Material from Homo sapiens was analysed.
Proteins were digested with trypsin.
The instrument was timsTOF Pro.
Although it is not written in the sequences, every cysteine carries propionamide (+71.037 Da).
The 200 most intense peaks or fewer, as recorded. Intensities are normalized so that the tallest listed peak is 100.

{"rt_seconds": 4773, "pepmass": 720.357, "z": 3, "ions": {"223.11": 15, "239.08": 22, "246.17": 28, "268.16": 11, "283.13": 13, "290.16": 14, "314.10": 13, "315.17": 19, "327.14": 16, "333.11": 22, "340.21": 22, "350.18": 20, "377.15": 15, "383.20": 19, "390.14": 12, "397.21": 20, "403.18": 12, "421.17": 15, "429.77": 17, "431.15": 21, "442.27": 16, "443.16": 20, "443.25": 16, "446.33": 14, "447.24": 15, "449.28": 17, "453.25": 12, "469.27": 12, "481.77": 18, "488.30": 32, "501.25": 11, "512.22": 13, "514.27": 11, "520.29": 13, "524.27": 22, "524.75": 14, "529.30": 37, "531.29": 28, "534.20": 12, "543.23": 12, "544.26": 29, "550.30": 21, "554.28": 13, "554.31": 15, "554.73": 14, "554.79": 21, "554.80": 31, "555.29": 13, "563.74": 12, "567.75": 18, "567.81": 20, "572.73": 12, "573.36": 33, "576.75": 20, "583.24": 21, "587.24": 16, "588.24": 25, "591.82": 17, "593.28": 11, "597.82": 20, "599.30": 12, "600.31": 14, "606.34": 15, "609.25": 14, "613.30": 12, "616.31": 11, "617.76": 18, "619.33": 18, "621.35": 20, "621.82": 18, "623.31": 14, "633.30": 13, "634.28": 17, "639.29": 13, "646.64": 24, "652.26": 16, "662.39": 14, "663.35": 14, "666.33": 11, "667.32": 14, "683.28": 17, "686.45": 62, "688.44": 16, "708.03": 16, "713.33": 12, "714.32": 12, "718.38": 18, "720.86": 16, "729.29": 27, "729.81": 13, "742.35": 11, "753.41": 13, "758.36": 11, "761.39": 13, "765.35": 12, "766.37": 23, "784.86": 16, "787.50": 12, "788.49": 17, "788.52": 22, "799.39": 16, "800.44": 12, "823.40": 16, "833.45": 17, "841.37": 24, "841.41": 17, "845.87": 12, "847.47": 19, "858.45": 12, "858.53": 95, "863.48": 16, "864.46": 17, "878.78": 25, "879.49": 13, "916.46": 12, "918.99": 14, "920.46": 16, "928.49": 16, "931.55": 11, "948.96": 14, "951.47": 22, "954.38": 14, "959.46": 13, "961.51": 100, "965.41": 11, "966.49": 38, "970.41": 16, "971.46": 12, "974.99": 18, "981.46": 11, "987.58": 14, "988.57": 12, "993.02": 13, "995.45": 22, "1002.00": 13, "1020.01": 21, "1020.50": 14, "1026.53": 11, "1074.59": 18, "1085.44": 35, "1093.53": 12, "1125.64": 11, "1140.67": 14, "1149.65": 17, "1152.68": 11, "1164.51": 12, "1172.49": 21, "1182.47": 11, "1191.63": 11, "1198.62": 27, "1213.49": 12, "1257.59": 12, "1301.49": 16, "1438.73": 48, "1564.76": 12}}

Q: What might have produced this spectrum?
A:
  CEVMHGIEDSEATLEVVVK (99%)

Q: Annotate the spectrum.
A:
327.14: b5-H2O++
429.77: y8++
529.30: y10-NH3++
534.20: b4
543.23: b9++
573.36: y5
686.45: y6
787.50: y7
841.37: b7
858.53: y8
928.49: y17++
970.41: b8
987.58: y9
993.02: y18++
1074.59: y10
1085.44: b9
1172.49: b10
1301.49: b11

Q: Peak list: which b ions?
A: b4, b7, b8, b9, b10 and b11.

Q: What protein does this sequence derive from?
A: Aggrecan core protein (ACAN, P16112), residues 133 to 151.

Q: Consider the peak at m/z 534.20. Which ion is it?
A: The peak at m/z 534.20 is b4: the first 4 residues (CEVM), charge 1+.

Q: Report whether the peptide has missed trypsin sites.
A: Count: 0.